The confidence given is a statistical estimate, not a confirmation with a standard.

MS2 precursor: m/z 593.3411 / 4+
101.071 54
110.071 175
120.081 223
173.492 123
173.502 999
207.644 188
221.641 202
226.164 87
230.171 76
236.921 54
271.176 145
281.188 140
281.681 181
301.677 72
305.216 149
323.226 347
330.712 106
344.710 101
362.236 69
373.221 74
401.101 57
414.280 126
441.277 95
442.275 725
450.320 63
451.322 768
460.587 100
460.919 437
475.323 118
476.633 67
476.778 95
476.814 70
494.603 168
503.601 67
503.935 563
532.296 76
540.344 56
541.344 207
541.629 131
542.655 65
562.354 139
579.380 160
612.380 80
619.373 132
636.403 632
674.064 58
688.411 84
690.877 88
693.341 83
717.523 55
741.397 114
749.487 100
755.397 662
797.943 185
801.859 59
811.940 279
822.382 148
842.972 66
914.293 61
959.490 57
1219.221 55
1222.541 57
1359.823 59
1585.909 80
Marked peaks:
110.071	imm(H)
221.641	b1^2
226.164	y1^2
271.176	b2^2
305.216	whole tag
414.280	a1
442.275	b1
451.322	y1
541.344	b2
612.380	b3
619.373	y3-NH3
636.403	y3
749.487	y4
Candidate peptides:
  [TMTpro]-HVAMEMK[TMTpro]ADINAK[TMTpro]: high, 98%
Formula: C85[13C]21H179N21[15N]6O28S2
Intensity explained: 32%
Cleavages seen: 6 of 12
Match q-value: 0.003
From protein: Adenylate cyclase type 5 (Adcy5, P84309)
Organism: Mus musculus
Order not fixed by the main ion series: M4-D9, N11-A12

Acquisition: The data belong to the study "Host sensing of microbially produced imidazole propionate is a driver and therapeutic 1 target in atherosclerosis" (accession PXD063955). Species sampled: Mus musculus. Digestion enzyme: trypsin. Instrument: Orbitrap Fusion; fragmentation: HCD.